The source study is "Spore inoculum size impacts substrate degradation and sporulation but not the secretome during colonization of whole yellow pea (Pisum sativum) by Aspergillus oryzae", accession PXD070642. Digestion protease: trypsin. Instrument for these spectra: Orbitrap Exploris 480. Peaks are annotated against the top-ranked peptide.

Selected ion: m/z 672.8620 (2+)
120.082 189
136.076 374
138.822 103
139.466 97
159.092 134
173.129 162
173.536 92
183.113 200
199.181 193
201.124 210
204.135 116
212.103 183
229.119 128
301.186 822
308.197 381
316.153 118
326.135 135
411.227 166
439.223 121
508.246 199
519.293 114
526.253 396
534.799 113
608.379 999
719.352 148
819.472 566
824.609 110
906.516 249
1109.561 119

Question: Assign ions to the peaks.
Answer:
* 204.135 = y2
* 301.186 = y3
* 608.379 = y6
* 819.472 = y8
* 906.516 = y9
* 326.135 = b3
* 439.223 = b4
* 526.253 = b5
* 508.246 = b5-H2O
* 183.113 = a2
* 411.227 = a4
* 173.129 = int LS-CO
* 201.124 = int LS
* 212.103 = int PN
* 229.119 = int DL
* 308.197 = int PPL
* 316.153 = int DLS
* 519.293 = int PNPPL

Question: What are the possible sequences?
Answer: [Gln->pyro-Glu]-QVDLSPNPPLPGK (99%)

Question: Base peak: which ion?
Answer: Assignment for m/z 608.379: y6, i.e. the last 6 residues (PPLPGK), charge 1+.

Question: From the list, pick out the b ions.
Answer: b3, b4 and b5.

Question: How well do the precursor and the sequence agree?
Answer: Expected m/z 672.8615; deviation +0.7 ppm.

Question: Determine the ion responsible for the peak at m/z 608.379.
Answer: m/z 608.379 is identified as y6, representing the last 6 residues (PPLPGK), charge 1+.